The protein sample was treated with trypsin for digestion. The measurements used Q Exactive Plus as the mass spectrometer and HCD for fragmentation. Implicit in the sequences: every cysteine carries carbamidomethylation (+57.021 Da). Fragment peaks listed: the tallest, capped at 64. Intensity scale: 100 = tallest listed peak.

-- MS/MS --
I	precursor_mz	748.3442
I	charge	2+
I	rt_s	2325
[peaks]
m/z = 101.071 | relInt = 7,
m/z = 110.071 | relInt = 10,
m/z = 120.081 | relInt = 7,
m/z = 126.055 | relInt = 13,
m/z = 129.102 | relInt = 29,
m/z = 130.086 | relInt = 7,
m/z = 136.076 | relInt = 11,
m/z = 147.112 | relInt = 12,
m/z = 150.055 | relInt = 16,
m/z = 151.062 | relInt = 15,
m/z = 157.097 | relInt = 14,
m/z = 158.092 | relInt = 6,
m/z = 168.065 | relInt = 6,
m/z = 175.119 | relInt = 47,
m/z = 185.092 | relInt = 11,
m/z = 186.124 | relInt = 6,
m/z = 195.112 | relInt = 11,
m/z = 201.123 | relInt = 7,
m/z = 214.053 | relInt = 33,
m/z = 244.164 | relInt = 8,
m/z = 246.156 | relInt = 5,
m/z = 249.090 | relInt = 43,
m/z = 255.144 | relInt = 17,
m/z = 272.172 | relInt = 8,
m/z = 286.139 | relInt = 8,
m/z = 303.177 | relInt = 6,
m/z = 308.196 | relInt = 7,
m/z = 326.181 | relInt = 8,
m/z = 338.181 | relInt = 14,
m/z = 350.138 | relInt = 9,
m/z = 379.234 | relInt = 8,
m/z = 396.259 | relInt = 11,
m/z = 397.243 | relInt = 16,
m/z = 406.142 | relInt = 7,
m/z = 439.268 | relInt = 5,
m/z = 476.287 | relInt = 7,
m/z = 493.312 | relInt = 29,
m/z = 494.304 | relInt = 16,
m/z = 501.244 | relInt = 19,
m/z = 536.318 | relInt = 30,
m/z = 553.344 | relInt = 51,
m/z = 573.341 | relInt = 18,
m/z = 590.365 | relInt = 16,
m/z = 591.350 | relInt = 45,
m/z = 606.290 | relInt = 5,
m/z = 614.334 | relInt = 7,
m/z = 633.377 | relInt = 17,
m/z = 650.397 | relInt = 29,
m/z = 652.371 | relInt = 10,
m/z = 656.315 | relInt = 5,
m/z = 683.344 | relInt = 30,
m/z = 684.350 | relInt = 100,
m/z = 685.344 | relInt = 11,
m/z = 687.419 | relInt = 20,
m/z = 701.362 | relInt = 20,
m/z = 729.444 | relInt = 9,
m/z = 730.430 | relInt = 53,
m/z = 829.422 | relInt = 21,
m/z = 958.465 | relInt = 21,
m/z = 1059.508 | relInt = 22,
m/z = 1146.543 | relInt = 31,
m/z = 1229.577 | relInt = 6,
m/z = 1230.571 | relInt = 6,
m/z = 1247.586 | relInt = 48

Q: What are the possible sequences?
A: TM(+15.99)TSTEQSLYYR
Confidence: near certain

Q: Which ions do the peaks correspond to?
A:
m/z 1247.586: y10
m/z 175.119: y1
m/z 249.090: b2
m/z 1146.543: y9
m/z 683.344: y5-18
m/z 1059.508: y8
m/z 958.465: y7
m/z 829.422: y6
m/z 701.362: y5
m/z 501.244: y3
m/z 338.181: y2
m/z 185.092: b2-64
m/z 136.076: imm. Y
m/z 350.138: b3
m/z 286.139: b3-64
m/z 101.071: imm. Q
m/z 614.334: y4
m/z 158.092: y1-17
m/z 1230.571: y10-17
m/z 1229.577: y10-18

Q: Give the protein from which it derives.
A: Protein GREB1 (GREB1, Q4ZG55), residues 1302 to 1313.

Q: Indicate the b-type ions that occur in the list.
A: b2 and b3.

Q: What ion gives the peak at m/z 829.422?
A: You are looking at y6 at m/z 829.422, which corresponds to the last 6 residues (QSLYYR), charge 1+.

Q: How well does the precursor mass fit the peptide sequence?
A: The calculated m/z comes out at 748.3403, for an error of +5.2 ppm.